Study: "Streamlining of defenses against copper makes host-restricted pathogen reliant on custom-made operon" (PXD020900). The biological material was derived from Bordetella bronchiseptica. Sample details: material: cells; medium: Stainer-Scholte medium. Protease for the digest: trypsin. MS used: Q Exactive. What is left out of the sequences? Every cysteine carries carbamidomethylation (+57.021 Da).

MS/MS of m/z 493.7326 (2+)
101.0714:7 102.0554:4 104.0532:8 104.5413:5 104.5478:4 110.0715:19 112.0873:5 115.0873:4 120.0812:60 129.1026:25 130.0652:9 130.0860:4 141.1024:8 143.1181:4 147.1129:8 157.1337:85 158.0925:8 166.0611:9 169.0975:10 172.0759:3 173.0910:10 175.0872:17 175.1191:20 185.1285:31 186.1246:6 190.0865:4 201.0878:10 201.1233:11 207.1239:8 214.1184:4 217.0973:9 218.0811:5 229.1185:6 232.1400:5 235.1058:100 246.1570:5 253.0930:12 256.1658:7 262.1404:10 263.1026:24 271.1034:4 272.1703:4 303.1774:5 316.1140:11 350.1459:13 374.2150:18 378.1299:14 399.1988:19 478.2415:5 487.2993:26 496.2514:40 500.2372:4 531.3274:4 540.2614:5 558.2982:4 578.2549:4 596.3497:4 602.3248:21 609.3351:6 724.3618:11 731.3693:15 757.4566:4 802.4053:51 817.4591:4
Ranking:
* DFDLPHDK (almost certain)
Modified residues: none
Elemental formula: C44H63N11O15
Bond coverage: 6 of 7
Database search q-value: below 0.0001
Source protein: Acetyl-CoA C-acyltransferase (L490_4778, A0ABR4RIR6)
Organism: Bordetella bronchiseptica
Observed mass: 985.451 Da
Order not shown by the fragments: D1-F2
Explained peaks:
101.0714 7 ?
102.0554 4 ?
104.0532 8 ?
104.5413 5 ?
104.5478 4 ?
110.0715 19 imm. H
112.0873 5 ?
115.0873 4 ?
120.0812 60 imm. F
129.1026 25 y1-H2O
130.0652 9 ?
130.0860 4 y1-NH3
141.1024 8 ?
143.1181 4 ?
147.1129 8 y1
157.1337 85 ?
158.0925 8 ?
166.0611 9 ?
169.0975 10 ?
172.0759 3 ?
173.0910 10 ?
175.0872 17 ?
175.1191 20 ?
185.1285 31 ?
186.1246 6 ?
190.0865 4 ?
201.0878 10 ?
201.1233 11 ?
207.1239 8 ?
214.1184 4 ?
217.0973 9 ?
218.0811 5 ?
229.1185 6 ?
232.1400 5 ?
235.1058 100 a2
246.1570 5 ?
253.0930 12 ?
256.1658 7 ?
262.1404 10 y2
263.1026 24 b2
271.1034 4 ?
272.1703 4 ?
303.1774 5 ?
316.1140 11 ?
350.1459 13 int(PHD)
374.2150 18 ?
378.1299 14 b3
399.1988 19 y3
478.2415 5 y4-H2O
487.2993 26 ?
496.2514 40 y4
500.2372 4 ?
531.3274 4 ?
540.2614 5 ?
558.2982 4 ?
578.2549 4 ?
596.3497 4 ?
602.3248 21 ?
609.3351 6 y5
724.3618 11 y6
731.3693 15 ?
757.4566 4 ?
802.4053 51 ?
817.4591 4 ?
Probable co-eluting peptide: AIAEDIAAGR, 2+, precursor 493.77. Ions: y1 = 175.1191; b2 = 185.1285; y2 = 232.1400; b3 = 256.1658; y3 = 303.1774; y4 = 374.2150; y5 = 487.2993; b5 = 500.2372; y6 = 602.3248; y7 = 731.3693; y8 = 802.4053